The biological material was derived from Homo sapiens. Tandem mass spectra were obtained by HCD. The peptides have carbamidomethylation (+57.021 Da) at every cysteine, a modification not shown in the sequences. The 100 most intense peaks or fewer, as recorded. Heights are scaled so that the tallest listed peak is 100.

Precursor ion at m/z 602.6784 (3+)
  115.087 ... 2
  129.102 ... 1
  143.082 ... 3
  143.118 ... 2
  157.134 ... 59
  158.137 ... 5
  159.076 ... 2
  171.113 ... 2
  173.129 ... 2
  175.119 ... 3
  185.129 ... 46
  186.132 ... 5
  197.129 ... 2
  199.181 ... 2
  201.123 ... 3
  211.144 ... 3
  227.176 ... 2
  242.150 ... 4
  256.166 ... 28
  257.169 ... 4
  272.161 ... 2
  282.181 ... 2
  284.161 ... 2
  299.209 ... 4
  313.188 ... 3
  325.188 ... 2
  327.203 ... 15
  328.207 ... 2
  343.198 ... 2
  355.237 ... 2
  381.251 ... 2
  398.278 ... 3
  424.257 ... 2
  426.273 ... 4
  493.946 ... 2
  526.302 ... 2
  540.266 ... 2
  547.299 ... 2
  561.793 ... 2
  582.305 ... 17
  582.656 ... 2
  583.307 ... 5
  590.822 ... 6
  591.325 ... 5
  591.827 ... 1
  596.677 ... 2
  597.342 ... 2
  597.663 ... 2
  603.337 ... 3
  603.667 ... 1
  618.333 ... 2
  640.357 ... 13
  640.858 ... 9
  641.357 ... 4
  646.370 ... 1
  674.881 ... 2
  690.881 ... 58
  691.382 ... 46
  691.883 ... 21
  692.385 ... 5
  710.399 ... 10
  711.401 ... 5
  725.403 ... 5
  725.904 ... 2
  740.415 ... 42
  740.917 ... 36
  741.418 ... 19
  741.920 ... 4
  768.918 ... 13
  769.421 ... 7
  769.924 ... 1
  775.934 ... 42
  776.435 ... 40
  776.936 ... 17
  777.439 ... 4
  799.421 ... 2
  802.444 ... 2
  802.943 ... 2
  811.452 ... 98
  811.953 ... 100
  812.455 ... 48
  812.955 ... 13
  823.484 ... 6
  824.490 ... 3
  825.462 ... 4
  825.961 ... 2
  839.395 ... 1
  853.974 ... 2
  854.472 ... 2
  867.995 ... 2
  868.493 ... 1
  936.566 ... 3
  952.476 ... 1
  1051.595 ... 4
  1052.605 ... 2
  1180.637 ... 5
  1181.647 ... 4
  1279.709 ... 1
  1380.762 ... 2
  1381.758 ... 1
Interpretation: ALAAVTVEDLIKPYFR
Match confidence: very strong
Modified residues: none
Chemical formula: C85H136N20O23
Calculated mass: 1805.0087 Da
Share of listed intensity explained: 91%
Protein: Sodium-coupled monocarboxylate transporter 1 (SLC5A8, Q8N695)
Protein positions: 359-374
Species: Homo sapiens
Observed mass: 1805.013 Da
What each peak is:
115.087 int. AA-CO
143.082 int. AA
143.118 int. AV-CO
157.134 a2
158.137 a2 13C
171.113 int. AV
173.129 int. VT-CO
175.119 y1
185.129 b2
186.132 b2 13C
199.181 int. LI-CO
201.123 int. VT
227.176 int. LI
242.150 int. AAV
256.166 b3
257.169 b3 13C
272.161 int. AVT
299.209 a4
327.203 b4
328.207 b4 13C
343.198 int. AAVT
355.237 int. LAAV
398.278 a5
426.273 b5
526.302 y8^2
582.305 y4
583.307 y4 13C
590.822 y9^2
591.325 y9^2 13C
591.827 y9^2 13C2
596.677 parent-H2O^3
640.357 y10^2
640.858 y10^2 13C
641.357 y10^2 13C2
690.881 y11^2
691.382 y11^2 13C
691.883 y11^2 13C2
692.385 y11^2 13C3
710.399 y5
711.401 y5 13C
740.415 y12^2
740.917 y12^2 13C
741.418 y12^2 13C2
741.920 y12^2 13C3
775.934 y13^2
776.435 y13^2 13C
776.936 y13^2 13C2
777.439 y13^2 13C3
802.444 y14-H2O^2
802.943 y14-H2O^2 13C
811.452 y14^2
811.953 y14^2 13C
812.455 y14^2 13C2
812.955 y14^2 13C3
823.484 y6
824.490 y6 13C
867.995 y15^2
868.493 y15^2 13C
936.566 y7
1051.595 y8
1052.605 y8 13C
1180.637 y9
1181.647 y9 13C
1279.709 y10
1380.762 y11
1381.758 y11 13C